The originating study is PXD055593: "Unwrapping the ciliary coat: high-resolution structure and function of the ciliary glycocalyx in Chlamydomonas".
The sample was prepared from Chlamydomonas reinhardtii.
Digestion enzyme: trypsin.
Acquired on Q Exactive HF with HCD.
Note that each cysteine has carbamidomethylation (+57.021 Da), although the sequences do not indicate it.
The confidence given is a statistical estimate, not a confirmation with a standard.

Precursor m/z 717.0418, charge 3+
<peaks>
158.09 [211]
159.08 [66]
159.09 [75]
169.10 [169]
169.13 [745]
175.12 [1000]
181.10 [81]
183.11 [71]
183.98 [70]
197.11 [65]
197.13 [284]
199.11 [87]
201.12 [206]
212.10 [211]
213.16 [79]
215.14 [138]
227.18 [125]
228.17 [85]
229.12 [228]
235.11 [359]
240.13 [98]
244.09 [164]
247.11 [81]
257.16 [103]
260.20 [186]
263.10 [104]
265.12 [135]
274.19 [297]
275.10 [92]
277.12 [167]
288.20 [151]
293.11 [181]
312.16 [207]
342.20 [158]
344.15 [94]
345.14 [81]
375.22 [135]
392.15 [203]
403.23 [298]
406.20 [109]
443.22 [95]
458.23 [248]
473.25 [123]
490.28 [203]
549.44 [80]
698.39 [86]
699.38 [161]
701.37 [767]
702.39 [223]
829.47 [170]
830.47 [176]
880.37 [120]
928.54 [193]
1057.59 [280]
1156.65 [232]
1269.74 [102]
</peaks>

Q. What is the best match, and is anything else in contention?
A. PVDFEYEIVEVKPNPAFR (0.99)

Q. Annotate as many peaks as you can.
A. 175.12 (y1), 701.37 (y6), 169.13 (a2), 235.11 (internal-DF-CO), 197.13 (b2), 1057.59 (y9), 1156.65 (y10), 229.12 (internal-VE), 158.09 (y1-NH3), 212.10 (internal-PN), 312.16 (b3), 201.12 (internal-VE-CO), 392.15 (internal-DFE), 490.28 (y4), 928.54 (y8), 293.11 (internal-EY), 829.47 (y7), 169.10 (internal-PA), 277.12 (internal-FE), 342.20 (internal-EIV), 265.12 (internal-EY-CO), 473.25 (y4-NH3), 880.37 (b7), 263.10 (internal-DF), 1269.74 (y11), 275.10 (internal-EY-H2O), 228.17 (internal-VK), 213.16 (internal-IV), 197.11 (y3^2)